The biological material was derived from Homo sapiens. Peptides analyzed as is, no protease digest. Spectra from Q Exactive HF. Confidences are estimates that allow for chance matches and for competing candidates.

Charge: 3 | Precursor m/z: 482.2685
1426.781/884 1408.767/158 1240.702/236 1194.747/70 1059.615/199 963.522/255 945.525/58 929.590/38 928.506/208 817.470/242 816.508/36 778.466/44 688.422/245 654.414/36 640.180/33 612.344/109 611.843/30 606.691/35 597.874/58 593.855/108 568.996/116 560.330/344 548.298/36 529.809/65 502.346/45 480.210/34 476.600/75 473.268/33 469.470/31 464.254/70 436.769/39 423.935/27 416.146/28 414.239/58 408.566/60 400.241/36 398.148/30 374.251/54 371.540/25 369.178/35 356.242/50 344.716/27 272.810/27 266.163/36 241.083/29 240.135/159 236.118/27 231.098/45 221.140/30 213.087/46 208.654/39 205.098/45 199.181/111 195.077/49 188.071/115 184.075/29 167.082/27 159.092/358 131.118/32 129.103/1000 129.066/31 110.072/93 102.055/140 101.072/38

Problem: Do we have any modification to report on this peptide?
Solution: Nope.

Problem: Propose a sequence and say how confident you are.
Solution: EEKLQEKARKW, secure

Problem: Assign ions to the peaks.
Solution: y1+ 205.098, y4+ 560.330, y5+ 688.422, y5++ 344.716, y6+ 817.470, y7+ 945.525, y7++ 473.268, y8++ 529.809, y9++ 593.855, b10+ 1240.702, y7-NH3+ 928.506, b2-H2O+ 241.083, b3-H2O+ 369.178, b9-NH3++ 548.298, b10-H2O++ 611.843, b10-NH3++ 612.344, a1+ 102.055, a2+ 231.098, int KAR 356.242, immonium Q 101.072, immonium W 159.092